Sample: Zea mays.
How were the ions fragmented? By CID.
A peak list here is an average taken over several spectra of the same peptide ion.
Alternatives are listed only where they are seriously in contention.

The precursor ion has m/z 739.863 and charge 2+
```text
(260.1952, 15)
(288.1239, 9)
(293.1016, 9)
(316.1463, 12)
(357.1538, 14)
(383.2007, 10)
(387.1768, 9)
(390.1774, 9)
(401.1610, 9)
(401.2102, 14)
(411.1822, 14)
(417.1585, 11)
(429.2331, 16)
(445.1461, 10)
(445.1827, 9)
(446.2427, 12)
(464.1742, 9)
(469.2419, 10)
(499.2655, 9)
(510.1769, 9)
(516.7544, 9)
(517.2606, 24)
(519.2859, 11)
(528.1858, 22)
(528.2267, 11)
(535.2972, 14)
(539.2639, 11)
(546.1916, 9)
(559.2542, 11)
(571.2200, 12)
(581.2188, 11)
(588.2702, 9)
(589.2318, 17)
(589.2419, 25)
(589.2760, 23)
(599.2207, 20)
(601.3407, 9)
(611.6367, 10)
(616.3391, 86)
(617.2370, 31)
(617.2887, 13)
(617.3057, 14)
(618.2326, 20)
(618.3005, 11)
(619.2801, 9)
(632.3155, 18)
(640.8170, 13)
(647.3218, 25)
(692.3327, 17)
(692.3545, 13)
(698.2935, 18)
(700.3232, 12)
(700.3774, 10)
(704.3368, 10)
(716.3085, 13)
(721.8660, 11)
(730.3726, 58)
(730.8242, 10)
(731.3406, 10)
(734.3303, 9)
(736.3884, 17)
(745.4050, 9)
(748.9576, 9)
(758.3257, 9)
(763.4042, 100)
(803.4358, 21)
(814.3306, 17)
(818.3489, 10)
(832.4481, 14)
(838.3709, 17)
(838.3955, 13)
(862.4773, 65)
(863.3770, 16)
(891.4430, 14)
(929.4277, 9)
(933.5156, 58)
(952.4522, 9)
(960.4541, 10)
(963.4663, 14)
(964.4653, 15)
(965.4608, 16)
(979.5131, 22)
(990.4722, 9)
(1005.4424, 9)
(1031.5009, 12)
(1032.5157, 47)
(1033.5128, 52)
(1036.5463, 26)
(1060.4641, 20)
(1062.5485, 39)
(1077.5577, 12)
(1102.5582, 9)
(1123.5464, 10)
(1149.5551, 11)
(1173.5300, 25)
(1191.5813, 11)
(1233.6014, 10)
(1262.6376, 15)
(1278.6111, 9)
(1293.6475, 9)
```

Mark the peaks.
- y2 +LK, 260.1952
- y4 +C(cam)V, 519.2859
- y5 +P, 616.3391
- y6 +F, 763.4042
- y7 +V, 862.4773
- y8 +A, 933.5156
- y9 +E, 1062.5485
- y10 +E, 1191.5813
- y11 +A, 1262.6376
- b3 +ESA, 288.1239
- b4 +E, 417.1585
- b5 +E, 546.1916
- b6 +A, 617.2370
- b7 +V, 716.3085
- b8 +F, 863.3770
- b9 +P, 960.4541
- b5-H2O, 528.1858
- b6-H2O, 599.2207
- b7-H2O, 698.2935
- a6, 589.2419
- precursor-H2O^2, 730.8242
- precursor-NH3^2, 731.3406
- PC(cam)V internal, 357.1538
- AEEA internal, 401.1610
- b6 M+1, 618.2326

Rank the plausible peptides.
1) ESAEEAVFPC(cam)VLK, near certain, 99%

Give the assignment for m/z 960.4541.
That peak, m/z 960.4541, is b9: the first 9 residues (ESAEEAVFP), charge 1+.

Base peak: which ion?
m/z 763.4042 is y6: the last 6 residues (FPCVLK), charge 1+.